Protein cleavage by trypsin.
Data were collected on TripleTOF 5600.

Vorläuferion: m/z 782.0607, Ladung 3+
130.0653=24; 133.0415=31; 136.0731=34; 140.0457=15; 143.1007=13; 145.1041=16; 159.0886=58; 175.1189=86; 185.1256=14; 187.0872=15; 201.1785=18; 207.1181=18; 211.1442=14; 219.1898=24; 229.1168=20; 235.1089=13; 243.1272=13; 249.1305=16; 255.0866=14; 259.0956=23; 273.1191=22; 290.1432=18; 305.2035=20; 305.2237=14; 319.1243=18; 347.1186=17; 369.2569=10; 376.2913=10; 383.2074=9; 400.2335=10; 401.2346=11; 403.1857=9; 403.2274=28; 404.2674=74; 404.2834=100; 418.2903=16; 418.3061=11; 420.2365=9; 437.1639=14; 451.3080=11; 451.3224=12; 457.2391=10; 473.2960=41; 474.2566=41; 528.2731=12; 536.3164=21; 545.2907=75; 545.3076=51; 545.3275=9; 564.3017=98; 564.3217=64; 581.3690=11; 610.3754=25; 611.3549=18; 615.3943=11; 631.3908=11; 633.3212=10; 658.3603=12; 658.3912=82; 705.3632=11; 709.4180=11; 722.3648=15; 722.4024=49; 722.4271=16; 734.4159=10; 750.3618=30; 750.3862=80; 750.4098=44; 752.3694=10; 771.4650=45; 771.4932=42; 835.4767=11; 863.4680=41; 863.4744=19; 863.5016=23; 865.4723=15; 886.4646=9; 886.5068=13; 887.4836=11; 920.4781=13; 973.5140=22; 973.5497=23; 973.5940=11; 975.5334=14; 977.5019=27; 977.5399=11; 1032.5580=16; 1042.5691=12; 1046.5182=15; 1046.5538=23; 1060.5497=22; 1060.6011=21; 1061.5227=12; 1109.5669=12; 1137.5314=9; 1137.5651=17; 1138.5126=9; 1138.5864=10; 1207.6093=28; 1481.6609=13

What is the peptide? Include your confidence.
(itraq8)-VC(cam)WIGGC(cam)FSSDILAAIDR
ID confidence: confident, 99%

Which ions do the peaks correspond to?
175.1189 y1, 290.1432 y2, 403.2274 y3, 474.2566 y4, 545.3076 y5, 658.3912 y6, 771.4650 y7, 886.5068 y8, 973.5140 y9, 1060.5497 y10, 1207.6093 y11, 404.2834 b1, 564.3017 b2, 750.3862 b3, 863.4744 b4, 920.4781 b5, 977.5019 b6, 1137.5651 b7, 273.1191 y2-NH3, 457.2391 y4-NH3, 528.2731 y5-NH3, 1042.5691 y10-H2O, 376.2913 a1, 536.3164 a2, 722.4024 a3, 835.4767 a4, 437.1639 int FSSD, 133.0415 imm(C(cam)), 159.0886 imm(W)

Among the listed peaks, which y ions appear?
y1, y2, y3, y4, y5, y6, y7, y8, y9, y10 and y11.

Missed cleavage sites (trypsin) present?
It has none.

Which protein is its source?
Subtilisin-like protease SBT1.7 (Ahy_A01g003473, A0A445ETI5), residues 251 to 268; number of other genes with the same peptide: 1.

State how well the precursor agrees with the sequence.
The calculated m/z comes out at 782.0626, for an error of -2.4 ppm.